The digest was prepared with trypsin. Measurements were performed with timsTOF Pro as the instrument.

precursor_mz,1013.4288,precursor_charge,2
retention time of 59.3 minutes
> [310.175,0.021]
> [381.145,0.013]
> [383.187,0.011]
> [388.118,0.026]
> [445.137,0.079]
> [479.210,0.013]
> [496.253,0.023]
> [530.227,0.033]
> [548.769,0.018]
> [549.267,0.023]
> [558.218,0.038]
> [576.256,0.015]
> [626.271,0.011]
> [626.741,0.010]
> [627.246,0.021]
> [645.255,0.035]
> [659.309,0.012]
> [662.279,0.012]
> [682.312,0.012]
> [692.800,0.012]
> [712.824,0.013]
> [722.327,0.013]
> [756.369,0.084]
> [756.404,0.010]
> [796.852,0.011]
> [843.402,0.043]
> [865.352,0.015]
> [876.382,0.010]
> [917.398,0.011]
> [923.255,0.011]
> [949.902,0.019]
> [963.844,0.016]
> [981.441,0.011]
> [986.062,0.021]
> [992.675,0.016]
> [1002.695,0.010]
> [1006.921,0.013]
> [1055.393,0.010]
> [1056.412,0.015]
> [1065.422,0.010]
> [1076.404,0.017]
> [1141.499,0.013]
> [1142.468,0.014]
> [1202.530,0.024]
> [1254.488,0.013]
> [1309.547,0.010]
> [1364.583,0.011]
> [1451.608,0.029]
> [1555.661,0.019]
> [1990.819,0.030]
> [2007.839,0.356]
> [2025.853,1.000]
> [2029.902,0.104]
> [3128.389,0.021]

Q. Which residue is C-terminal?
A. Lysine, K.

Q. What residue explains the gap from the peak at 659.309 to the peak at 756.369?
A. The gap equals 97.060 and corresponds to proline (P), which has a residue mass of 97.053.

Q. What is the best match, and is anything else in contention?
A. QM[+15.9949]EGLSYDDQSPYWYK (99%)

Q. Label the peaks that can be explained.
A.
mz,ion
310.175,y2+
496.253,y3+
659.309,y4+
756.369,y5+
843.402,y6+
1364.583,y10+
1451.608,y11+
662.279,b6+
1055.393,b9+
388.118,b3-NH3+
445.137,b4-NH3+
558.218,b5-NH3+
645.255,b6-NH3+
2025.853,p+

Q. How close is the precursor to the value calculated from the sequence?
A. The m/z should be 1013.4304 in theory, so the error is -1.6 ppm.

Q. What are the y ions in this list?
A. y2, y3, y4, y5, y6, y10 and y11.